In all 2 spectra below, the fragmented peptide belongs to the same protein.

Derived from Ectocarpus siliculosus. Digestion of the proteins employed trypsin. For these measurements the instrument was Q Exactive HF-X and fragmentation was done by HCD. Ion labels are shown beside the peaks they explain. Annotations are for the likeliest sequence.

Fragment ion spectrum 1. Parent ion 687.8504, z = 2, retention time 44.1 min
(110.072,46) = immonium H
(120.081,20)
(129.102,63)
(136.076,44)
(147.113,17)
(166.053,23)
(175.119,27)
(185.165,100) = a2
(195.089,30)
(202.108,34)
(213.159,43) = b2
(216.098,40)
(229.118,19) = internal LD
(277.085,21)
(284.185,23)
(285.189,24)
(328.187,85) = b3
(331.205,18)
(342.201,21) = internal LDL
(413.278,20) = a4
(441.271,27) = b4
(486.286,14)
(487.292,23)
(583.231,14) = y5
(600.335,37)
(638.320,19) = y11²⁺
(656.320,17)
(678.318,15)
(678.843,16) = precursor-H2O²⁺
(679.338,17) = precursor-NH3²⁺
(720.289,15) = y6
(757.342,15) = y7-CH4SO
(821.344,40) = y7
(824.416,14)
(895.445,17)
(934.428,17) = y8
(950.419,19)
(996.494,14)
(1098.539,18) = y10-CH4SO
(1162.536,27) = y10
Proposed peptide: VLDLITHM[Oxidation]DKSS [high, 99%]

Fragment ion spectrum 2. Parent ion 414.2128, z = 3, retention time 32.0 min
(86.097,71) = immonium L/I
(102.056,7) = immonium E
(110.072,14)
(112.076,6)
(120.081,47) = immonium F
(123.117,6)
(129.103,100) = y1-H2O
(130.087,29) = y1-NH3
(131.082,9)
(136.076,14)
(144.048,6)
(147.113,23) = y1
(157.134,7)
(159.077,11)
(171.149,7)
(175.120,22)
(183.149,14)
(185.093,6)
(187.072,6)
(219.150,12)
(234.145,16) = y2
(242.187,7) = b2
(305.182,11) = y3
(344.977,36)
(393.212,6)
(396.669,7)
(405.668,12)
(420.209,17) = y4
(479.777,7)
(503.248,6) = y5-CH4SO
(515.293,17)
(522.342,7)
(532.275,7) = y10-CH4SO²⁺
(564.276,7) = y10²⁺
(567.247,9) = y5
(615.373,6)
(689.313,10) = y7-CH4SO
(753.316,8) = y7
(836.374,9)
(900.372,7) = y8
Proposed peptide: IKVFGEM[Oxidation]DASK [high, 99%]

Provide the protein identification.
Glyceraldehyde-3-phosphate dehydrogenase (Esi_0378_0002, D7FZL5).

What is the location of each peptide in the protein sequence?
IKVFGEMDASK (73-83), VLDLITHMDKSS (313-324).

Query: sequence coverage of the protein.
23 of 324 residues covered (7%).